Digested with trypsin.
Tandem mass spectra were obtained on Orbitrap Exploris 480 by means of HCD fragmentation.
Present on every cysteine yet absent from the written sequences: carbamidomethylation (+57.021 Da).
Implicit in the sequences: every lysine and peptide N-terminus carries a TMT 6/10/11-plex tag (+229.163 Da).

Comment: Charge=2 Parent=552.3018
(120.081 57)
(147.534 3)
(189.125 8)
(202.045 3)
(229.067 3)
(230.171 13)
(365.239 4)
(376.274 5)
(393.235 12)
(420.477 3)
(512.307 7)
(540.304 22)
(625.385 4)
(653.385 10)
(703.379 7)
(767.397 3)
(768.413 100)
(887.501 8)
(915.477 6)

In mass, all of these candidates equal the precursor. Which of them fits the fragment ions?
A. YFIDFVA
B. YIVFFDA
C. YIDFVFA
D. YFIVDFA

Candidate A. Count the b and y ions that match: 6 for A, 1 for B, 2 for C and 3 for D.

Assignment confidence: probable
Identified fragments: 120.081 [imm(F)]; 189.125 [y2+]; 230.171 [whole tag]; 365.239 [a1+]; 393.235 [b1+]; 512.307 [a2+]; 540.304 [b2+]; 625.385 [a3+]; 653.385 [b3+]; 768.413 [b4+]; 915.477 [b5+]